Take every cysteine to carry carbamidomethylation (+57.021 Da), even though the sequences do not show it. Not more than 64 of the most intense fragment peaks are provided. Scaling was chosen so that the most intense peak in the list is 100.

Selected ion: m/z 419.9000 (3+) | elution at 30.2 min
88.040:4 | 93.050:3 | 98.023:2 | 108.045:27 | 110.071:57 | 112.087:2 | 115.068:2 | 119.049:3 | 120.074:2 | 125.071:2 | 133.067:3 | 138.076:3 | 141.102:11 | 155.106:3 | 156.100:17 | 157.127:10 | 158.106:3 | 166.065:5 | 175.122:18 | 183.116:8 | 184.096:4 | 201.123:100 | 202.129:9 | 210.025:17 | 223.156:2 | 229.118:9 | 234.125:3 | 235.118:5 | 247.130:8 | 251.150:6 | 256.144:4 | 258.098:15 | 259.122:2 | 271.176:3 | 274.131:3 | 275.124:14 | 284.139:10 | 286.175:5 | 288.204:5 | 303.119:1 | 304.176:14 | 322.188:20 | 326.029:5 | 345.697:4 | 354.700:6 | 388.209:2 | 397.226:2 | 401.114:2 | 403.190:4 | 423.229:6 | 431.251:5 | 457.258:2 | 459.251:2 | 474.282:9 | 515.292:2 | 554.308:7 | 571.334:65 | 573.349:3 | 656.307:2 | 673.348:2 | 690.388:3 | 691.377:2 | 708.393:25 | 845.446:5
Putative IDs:
  DIAIHHPWIR [0.99]
Modified residues: none | Calculated mass: 1256.6778 Da | Precursor mass error: +0.3 ppm | Bond coverage: 7 of 9 | Protein match: Alpha-crystallin B chain (Cryab, P23927) | Location: 2-11 | Order not fixed by the main ion series: D1-I2, A3-I4
Marked peaks: 175.122 (y1) | 288.204 (y2) | 474.282 (y3) | 571.334 (y4) | 286.175 (y4^2+) | 708.393 (y5) | 354.700 (y5^2+) | 845.446 (y6) | 423.229 (y6^2+) | 515.292 (y8^2+) | 229.118 (b2) | 271.176 (y2-17) | 457.258 (y3-17) | 554.308 (y4-17) | 88.040 (a1) | 201.123 (a2) | 223.156 (IH-28 internal) | 235.118 (HP internal) | 247.130 (HH-28 internal) | 251.150 (IH internal) | 256.144 (PW-28 internal) | 275.124 (HH internal) | 284.139 (PW internal) | 322.188 (AIH internal) | 388.209 (IHH internal) | 110.071 (immonium H) | 112.087 (immonium R-17) | 202.129 (a2 iso1)

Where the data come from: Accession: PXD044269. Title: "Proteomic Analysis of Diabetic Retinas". The sample was obtained from Mus musculus. Experimental condition: strain: C57BL/6J; material: retina; extract: global proteome (no glycan enrichment). Digestion: trypsin. Recorded on LTQ Orbitrap Velos.